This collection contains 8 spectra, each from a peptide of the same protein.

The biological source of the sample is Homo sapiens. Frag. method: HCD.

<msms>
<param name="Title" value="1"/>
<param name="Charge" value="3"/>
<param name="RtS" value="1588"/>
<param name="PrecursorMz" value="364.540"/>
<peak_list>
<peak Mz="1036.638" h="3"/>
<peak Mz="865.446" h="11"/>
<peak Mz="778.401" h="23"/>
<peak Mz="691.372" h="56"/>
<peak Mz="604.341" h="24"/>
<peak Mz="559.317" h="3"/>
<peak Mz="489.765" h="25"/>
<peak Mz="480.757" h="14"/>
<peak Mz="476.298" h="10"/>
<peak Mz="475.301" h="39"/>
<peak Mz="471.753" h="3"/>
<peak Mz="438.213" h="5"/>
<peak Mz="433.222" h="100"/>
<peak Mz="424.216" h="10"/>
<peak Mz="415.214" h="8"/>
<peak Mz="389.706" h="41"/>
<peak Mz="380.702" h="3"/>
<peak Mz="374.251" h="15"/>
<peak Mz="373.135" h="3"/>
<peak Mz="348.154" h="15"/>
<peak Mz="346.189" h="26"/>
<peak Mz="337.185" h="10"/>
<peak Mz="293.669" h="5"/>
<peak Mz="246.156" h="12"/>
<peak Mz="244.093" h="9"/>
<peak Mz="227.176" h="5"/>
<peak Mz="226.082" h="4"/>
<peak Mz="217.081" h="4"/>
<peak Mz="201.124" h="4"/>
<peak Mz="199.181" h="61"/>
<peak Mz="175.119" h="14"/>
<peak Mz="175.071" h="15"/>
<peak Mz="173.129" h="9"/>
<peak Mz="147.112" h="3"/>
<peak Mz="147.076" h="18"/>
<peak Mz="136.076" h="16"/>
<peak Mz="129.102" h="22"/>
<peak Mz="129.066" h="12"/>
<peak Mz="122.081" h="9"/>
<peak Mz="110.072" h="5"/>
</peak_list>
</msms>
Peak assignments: int(SS-CO) (147.076), int(LS-CO) (173.129), int(SS) (175.071), a2 (199.181), int(LS) (201.124), int(SE) (217.081), b2 (227.176), y2 (246.156), y5-H2O++ (293.669), y6-H2O++ (337.185), y6++ (346.189), y3 (374.251), y7-H2O++ (380.702), y7++ (389.706), b8-NH3++ (415.214), y8-H2O++ (424.216), y8++ (433.222), y4 (475.301), y9-H2O++ (480.757), y9++ (489.765), y5 (604.341), y6 (691.372), y7 (778.401)
Best hit: LLSSSETKRA - firm

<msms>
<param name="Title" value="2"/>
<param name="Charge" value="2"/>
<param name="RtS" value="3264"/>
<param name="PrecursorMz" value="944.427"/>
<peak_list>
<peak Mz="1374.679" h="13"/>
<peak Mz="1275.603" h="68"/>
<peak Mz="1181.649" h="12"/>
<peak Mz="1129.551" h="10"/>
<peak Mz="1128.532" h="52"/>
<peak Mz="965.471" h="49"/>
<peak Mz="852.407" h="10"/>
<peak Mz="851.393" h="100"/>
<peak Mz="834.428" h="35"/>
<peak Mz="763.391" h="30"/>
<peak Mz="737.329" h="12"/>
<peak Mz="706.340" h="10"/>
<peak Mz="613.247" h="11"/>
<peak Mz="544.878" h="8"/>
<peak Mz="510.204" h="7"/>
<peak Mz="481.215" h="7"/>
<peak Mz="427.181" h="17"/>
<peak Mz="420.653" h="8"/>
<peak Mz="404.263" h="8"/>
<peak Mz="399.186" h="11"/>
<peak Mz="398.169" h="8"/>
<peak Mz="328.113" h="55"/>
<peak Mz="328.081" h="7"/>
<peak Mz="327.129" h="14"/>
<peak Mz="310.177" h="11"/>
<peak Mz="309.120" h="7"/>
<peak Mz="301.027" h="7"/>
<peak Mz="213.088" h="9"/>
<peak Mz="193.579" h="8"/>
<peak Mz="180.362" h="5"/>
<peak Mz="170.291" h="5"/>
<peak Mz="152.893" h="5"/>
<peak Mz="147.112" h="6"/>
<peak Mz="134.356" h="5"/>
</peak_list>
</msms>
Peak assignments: y1 (147.112), int(PD) (213.088), int(PDD) (328.113), y3 (404.263), int(PDDV) (427.181), b6 (613.247), y6 (763.391), y7 (834.428), y14++ (851.393), y8 (965.471), y9 (1128.532), y10 (1275.603), y11 (1374.679)
Best hit: DAPDDVFYMATEETRK - firm

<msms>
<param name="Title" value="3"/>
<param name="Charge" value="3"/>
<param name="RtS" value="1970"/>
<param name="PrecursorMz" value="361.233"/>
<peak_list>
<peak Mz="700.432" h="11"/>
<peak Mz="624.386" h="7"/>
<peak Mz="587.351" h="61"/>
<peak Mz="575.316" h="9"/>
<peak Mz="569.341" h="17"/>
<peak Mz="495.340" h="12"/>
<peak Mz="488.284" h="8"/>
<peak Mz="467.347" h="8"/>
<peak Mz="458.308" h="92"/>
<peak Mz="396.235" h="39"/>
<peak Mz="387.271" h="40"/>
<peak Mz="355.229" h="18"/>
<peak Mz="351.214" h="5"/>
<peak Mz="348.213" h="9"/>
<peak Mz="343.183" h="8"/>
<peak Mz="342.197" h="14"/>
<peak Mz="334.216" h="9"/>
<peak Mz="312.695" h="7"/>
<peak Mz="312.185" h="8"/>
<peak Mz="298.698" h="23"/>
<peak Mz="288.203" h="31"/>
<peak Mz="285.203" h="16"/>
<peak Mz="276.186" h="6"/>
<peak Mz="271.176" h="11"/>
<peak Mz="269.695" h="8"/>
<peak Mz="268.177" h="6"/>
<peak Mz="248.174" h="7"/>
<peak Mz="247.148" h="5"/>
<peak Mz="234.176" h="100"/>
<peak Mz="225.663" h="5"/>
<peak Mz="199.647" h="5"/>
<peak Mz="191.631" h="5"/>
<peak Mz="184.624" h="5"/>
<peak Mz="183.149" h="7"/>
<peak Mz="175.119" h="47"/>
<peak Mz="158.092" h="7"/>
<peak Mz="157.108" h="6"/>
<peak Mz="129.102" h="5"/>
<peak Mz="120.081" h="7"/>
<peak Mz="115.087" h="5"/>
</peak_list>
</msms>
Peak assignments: y1-H2O (157.108), y1-NH3 (158.092), y1 (175.119), b3++ (191.631), b4++ (248.174), b2-NH3 (268.177), y2-NH3 (271.176), b2 (285.203), y2 (288.203), b5++ (312.695), b6++ (348.213), precursor-H2O+++ (355.229), y3 (387.271), y4 (458.308), a4 (467.347), b4 (495.340), y5-H2O (569.341), y5 (587.351), b5 (624.386), y6 (700.432)
Best hit: RKPLEAVLR - firm

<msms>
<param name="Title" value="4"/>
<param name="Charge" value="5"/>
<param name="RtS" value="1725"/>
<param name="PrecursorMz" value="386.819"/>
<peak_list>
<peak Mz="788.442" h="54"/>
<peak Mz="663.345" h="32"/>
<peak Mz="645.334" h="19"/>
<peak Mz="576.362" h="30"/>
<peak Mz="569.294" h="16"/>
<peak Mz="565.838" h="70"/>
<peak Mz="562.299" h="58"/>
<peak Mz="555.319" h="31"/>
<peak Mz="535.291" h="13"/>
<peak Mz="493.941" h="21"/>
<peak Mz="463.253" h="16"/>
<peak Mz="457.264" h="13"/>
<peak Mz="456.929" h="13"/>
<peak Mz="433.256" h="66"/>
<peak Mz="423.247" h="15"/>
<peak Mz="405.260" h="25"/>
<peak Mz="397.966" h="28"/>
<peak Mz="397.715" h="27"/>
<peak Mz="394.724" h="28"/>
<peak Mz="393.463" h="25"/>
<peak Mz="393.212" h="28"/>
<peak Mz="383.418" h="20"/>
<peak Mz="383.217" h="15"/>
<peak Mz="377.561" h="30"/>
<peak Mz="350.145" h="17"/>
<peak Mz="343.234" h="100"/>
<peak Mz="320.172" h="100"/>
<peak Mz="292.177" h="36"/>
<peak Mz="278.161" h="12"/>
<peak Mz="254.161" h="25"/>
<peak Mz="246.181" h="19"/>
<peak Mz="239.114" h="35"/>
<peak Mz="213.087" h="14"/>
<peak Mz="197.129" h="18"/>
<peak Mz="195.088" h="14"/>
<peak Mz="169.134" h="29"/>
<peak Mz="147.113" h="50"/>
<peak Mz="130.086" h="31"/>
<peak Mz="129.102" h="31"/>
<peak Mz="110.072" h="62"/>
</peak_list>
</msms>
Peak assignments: imm H (110.072), y1-H2O (129.102), y1-NH3 (130.086), y1 (147.113), int(PV-CO) (169.134), int(PV) (197.129), int(PD) (213.087), int(TH) (239.114), y2 (246.181), int(PR) (254.161), y5++ (278.161), a2 (292.177), b2 (320.172), y3 (343.234), y10+++ (377.561), precursor-H2O^5 (383.217), precursor-NH3^5 (383.418), a3 (405.260), y11+++ (423.247), b3 (433.256), y12+++ (456.929), y12+++ M+1 (457.264), int(PPKPD) (535.291), y5 (555.319), b4 (562.299), y10++ (565.838), int(PRPPK) (576.362), b5-H2O (645.334), b5 (663.345)
Best hit: RYLETHPRPPKPDPVK - firm

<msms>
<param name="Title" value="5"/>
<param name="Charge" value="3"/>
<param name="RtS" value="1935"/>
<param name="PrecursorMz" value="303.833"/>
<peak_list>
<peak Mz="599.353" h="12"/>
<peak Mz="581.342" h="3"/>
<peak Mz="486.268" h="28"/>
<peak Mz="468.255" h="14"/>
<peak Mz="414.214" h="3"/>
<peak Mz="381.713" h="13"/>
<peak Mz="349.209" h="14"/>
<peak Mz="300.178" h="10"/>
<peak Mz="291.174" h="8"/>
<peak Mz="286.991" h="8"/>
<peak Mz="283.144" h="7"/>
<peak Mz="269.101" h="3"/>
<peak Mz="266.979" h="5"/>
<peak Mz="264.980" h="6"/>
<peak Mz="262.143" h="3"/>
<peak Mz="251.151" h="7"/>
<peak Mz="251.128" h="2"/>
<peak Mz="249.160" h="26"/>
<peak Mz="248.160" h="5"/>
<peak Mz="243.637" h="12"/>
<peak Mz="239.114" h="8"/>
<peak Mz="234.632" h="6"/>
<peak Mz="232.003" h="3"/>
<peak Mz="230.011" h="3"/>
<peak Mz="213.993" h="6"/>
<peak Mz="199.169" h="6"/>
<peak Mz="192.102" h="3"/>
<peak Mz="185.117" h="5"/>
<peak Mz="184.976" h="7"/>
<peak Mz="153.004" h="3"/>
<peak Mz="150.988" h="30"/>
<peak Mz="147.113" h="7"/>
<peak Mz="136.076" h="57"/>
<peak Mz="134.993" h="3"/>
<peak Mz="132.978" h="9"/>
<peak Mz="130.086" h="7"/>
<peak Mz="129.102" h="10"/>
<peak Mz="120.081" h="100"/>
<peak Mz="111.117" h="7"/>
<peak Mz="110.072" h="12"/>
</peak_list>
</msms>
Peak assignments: imm H (110.072), imm F (120.081), y1-H2O (129.102), y1-NH3 (130.086), imm Y (136.076), y1 (147.113), y4-H2O++ (234.632), int(HT) (239.114), y4++ (243.637), y2 (248.160), int(LH) (251.151), a2 (283.144), y5-H2O++ (291.174), y5++ (300.178), y3 (349.209), y6++ (381.713), int(YLH) (414.214), y4-H2O (468.255), y4 (486.268), y5-H2O (581.342), y5 (599.353)
Best hit: FYLHTTK - firm

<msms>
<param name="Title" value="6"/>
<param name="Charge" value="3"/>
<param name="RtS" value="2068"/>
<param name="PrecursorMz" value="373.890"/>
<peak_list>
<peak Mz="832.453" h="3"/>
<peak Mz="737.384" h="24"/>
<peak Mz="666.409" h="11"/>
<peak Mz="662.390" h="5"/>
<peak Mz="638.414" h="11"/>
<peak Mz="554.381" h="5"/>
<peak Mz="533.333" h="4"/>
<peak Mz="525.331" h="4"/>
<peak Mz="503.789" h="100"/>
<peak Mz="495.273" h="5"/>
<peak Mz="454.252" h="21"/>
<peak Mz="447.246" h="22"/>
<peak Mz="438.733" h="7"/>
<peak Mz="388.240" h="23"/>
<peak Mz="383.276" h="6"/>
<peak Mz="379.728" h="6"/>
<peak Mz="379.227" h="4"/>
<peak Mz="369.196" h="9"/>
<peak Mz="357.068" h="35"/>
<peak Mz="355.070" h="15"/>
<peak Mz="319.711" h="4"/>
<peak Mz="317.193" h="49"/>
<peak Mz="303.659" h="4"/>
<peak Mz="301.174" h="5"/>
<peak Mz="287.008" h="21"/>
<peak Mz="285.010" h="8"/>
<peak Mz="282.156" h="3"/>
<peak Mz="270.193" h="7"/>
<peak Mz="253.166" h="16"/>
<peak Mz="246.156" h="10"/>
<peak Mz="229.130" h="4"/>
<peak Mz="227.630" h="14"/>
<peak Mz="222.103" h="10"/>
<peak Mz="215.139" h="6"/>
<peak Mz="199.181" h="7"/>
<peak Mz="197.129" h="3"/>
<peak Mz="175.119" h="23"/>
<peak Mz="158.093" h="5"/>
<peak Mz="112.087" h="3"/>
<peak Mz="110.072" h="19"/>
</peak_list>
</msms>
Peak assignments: imm H (110.072), imm R-NH3 (112.087), y1-NH3 (158.093), y1 (175.119), a2 (199.181), y4++ (227.630), y2-NH3 (229.130), y2 (246.156), int(LR) (270.193), y3 (317.193), y6++ (369.196), b3 (383.276), y7-NH3++ (438.733), y7++ (447.246), y4 (454.252), y8-NH3++ (495.273), y8++ (503.789), a5 (638.414), b5 (666.409), y6 (737.384)
Best hit: ILRPWHAAR - firm

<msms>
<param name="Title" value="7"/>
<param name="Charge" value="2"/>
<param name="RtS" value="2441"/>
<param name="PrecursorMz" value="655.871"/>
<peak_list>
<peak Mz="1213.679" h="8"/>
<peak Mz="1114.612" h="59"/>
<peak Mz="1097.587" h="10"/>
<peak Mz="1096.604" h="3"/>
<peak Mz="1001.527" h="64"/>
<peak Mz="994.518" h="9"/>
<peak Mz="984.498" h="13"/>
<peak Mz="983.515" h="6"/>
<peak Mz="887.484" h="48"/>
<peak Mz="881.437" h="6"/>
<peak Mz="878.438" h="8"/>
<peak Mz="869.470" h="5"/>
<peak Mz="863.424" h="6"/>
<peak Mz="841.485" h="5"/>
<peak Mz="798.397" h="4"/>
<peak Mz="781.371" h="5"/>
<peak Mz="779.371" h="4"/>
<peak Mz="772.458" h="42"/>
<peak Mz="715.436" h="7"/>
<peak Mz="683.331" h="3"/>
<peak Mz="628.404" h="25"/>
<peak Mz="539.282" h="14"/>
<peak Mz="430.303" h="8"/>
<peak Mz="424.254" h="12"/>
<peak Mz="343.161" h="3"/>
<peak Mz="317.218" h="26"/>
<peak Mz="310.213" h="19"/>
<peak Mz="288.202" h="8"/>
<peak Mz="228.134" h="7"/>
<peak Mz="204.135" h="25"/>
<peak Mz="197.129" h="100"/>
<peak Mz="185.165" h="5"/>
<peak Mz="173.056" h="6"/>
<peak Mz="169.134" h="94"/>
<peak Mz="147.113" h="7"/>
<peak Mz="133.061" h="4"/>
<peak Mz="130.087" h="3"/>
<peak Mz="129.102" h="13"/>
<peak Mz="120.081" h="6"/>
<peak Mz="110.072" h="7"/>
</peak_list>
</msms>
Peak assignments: y1-H2O (129.102), y1-NH3 (130.087), y1 (147.113), a2 (169.134), int(N[Deamidated]G) (173.056), b2 (197.129), y2 (204.135), int(IN) (228.134), b3 (310.213), y3 (317.218), int(INN[Deamidated]) (343.161), b4 (424.254), y4 (430.303), b5 (539.282), y6 (628.404), b7 (683.331), y7 (715.436), y8 (772.458), b9-H2O (863.424), y9-H2O (869.470), b9 (881.437), y9 (887.484), y10-H2O (983.515), y10-NH3 (984.498), b10 (994.518), y10 (1001.527), y11-H2O (1096.604), y11-NH3 (1097.587), y11 (1114.612), y12 (1213.679)
Best hit: PVINN[Deamidated]GSPTILGK - firm

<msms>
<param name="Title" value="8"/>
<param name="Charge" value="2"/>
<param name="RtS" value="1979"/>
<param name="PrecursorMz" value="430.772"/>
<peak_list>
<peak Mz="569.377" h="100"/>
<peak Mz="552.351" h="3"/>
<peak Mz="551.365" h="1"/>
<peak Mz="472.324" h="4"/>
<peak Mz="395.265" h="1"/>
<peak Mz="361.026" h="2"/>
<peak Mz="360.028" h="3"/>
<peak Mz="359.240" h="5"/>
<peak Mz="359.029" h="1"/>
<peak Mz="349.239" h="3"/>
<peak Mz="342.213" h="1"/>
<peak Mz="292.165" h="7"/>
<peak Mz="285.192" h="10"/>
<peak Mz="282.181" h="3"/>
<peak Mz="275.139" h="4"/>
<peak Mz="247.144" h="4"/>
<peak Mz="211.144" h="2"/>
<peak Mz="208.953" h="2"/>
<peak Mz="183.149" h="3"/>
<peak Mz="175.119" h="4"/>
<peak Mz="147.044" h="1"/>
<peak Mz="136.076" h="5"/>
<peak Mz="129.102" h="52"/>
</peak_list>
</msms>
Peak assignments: imm Y (136.076), y1 (175.119), int(PI-CO) (183.149), int(PI) (211.144), b2-NH3 (275.139), int(PIA) (282.181), y5++ (285.192), b2 (292.165), y3-NH3 (342.213), y6++ (349.239), y3 (359.240), int(PIAL) (395.265), y4 (472.324), y5-NH3 (552.351), y5 (569.377)
Best hit: YKPIALR - firm

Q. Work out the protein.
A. Metastasis-associated protein MTA1 (MTA1, Q13330).

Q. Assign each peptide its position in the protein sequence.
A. FYLHTTK (471-477), ILRPWHAAR (489-497), RKPLEAVLR (531-539), RYLETHPRPPKPDPVK (539-554), PVINNGSPTILGK (570-582), DAPDDVFYMATEETRK (652-667), LLSSSETKRA (671-680), YKPIALR (685-691).

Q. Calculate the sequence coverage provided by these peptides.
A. The peptides cover 86 of the 715 residues, i.e. 12%.